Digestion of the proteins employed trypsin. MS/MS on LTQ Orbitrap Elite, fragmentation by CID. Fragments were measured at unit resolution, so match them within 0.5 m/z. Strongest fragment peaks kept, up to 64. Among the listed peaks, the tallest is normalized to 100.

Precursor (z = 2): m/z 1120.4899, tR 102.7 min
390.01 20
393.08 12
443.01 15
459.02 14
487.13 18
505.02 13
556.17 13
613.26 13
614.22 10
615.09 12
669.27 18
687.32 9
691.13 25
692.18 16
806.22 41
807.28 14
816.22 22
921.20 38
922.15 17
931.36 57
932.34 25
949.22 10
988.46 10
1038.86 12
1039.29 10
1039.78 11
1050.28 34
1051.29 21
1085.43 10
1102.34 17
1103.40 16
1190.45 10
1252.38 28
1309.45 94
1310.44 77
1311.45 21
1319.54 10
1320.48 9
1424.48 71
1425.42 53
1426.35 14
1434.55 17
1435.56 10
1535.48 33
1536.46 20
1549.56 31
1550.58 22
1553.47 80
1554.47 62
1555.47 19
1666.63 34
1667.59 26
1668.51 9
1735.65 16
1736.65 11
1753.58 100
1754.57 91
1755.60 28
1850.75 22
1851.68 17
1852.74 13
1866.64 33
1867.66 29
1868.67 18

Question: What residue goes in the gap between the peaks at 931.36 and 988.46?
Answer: Peak-to-peak difference 57.10; matches glycine (G), residue mass 57.02.

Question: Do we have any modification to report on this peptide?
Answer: No, none to report.

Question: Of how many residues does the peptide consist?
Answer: 19 residues in total.

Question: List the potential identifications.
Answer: YPIISIEDGMAEDDWDGWK (near certain, 99%)

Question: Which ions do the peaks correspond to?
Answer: y3 at 390.01; y4 at 505.02; y5 at 691.13; y6 at 806.22; y7 at 921.20; y8 at 1050.28; y10 at 1252.38; y11 at 1309.45; y12 at 1424.48; y13 at 1553.47; y14 at 1666.63; y15 at 1753.58; y16 at 1866.64; y18 2+ at 1038.86; b4 at 487.13; b6 at 687.32; b7 at 816.22; b8 at 931.36; b9 at 988.46; b11 at 1190.45; b12 at 1319.54; b13 at 1434.55; b14 at 1549.56; b15 at 1735.65; b16 at 1850.75; b5-H2O at 556.17; b6-H2O at 669.27; y6 13C at 807.28; y7 13C at 922.15; b8 13C at 932.34; y8 13C at 1051.29; y11 13C at 1310.44; b12 13C at 1320.48; y12 13C at 1425.42; b13 13C at 1435.56; b14 13C at 1550.58; y13 13C at 1554.47; y14 13C at 1667.59; b15 13C at 1736.65; y15 13C at 1754.57; b16 13C at 1851.68; y16 13C at 1867.66

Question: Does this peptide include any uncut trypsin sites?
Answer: Zero.